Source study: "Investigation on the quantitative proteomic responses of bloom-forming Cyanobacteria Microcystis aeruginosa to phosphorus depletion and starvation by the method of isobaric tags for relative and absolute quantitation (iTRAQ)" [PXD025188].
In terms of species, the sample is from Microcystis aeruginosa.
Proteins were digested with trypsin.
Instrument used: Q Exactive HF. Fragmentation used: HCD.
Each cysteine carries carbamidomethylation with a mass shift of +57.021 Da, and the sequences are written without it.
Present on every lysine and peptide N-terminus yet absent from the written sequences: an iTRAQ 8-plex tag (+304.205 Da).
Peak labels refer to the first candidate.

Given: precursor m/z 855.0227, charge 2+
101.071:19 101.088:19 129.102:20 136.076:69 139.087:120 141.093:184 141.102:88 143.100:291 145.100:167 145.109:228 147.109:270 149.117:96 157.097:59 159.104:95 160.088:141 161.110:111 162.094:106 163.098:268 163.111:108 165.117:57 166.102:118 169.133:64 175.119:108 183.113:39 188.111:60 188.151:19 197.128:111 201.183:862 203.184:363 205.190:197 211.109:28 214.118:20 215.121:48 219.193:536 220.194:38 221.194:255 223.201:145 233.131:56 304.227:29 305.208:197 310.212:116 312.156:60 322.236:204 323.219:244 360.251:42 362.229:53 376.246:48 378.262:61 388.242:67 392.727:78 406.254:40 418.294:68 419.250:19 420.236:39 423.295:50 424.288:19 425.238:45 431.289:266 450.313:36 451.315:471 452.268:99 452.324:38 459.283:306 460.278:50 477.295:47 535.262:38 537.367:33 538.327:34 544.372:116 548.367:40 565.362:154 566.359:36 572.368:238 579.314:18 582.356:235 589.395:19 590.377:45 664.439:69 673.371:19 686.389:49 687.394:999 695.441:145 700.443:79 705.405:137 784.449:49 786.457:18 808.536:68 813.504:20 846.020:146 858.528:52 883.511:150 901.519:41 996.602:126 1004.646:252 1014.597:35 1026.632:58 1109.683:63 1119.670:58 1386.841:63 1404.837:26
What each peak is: b4-H2O (687.39), y1 (451.32), b2-H2O (459.28), y6 (1004.65), b3-H2O (572.37), y2 (582.36), b6-H2O (883.51), prec-H2O(2+) (846.02), y3 (695.44), b4 (705.41), b7-H2O (996.60), int PVI (310.21), b8-H2O (1109.68), a1 (378.26), int DPV (312.16), y7 (1119.67), int PVII (423.30), b5-H2O (784.45), b2 (477.30), b3 (590.38), int IDPV (425.24), b6 (901.52), b1 (406.25), b7 (1014.60)
Top hit: TAIDPVIIMK - 99%
Modifications: only the fixed ones
Molecular formula: C64[13C]14H137N17[15N]2O20S
Mass error: -6.4 ppm
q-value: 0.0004